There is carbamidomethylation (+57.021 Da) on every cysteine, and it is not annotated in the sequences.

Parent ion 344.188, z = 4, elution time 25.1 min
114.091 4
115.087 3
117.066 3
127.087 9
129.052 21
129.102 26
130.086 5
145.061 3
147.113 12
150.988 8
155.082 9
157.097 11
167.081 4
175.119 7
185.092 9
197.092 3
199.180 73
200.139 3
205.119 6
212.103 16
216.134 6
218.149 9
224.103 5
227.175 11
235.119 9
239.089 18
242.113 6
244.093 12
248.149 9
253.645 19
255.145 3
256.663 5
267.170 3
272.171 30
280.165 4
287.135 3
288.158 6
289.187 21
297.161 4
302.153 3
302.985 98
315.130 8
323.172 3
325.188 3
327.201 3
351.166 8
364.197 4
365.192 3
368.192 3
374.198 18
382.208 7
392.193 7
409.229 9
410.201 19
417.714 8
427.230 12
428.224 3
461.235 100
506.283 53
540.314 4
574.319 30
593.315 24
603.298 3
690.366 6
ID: SKPNISGPSPHPR
ID confidence: 0.99
Modified residues: none
Chemical formula: C59H96N20O18
Theoretical neutral mass: 1372.7211 Da
Protein: F-box only protein 42 (FBXO42, Q6P3S6)
Protein's organism: Homo sapiens
Precursor neutral mass: 1372.723 Da
Residues the ladder does not order: S1-K2
Assignments:
157.097	b3++
175.119	y1+
205.119	y3++
216.134	b2+
224.103	int SGP-H2O
242.113	int SGP
253.645	y4++
255.145	y2-NH3+
272.171	y2+
288.158	y5-H2O++
297.161	y5++
325.188	int PNI
365.192	y7-H2O++
368.192	b11+++
374.198	y7++
382.208	b8-H2O++
409.229	y3+
410.201	b4-NH3+
417.714	y8++
427.230	b4+
506.283	y4+
540.314	b5+
593.315	y5+
690.366	y6+

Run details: Species: Homo sapiens. Precursors were fragmented using HCD.